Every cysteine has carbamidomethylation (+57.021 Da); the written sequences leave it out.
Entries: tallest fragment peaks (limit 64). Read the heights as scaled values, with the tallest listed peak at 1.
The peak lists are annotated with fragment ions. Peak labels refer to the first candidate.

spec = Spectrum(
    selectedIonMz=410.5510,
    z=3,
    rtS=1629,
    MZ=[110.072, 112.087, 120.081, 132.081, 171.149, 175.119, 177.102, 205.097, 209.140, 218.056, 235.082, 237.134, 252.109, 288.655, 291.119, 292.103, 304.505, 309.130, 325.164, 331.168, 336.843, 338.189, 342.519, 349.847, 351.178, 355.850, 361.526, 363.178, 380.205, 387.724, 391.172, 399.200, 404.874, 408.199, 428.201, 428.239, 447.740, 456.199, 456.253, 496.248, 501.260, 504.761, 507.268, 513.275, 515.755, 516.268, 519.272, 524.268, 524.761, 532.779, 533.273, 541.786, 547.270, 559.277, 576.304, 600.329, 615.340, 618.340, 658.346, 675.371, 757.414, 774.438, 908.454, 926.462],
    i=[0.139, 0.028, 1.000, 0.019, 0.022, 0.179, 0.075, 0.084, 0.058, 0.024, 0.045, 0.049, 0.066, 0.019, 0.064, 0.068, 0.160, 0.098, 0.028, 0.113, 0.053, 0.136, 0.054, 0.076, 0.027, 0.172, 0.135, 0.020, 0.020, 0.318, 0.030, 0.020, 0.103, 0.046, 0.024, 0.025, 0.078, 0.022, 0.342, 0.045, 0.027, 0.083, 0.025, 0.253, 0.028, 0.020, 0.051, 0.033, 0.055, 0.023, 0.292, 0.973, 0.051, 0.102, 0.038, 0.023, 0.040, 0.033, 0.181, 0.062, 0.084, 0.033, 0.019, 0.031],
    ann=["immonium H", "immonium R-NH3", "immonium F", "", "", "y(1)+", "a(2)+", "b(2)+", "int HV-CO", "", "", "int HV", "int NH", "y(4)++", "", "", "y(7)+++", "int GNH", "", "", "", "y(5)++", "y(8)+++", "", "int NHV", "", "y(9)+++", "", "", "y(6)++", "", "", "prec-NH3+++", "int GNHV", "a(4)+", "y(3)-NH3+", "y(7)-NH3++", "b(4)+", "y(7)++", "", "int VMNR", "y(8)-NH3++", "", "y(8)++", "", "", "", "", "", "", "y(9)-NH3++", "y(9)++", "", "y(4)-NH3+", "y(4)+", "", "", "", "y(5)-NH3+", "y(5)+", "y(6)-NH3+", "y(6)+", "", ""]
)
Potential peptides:
  FGNHVVMNRR, confident, 99%
Calculated monoisotopic mass: 1228.6247 Da
Precursor error: +5.2 ppm
Source protein: Galactoside-binding soluble lectin 13 (LGALS13, Q9UHV8)
Protein positions: 58-67
Species: Homo sapiens

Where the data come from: The sample derives from Homo sapiens. Fragmentation method: HCD.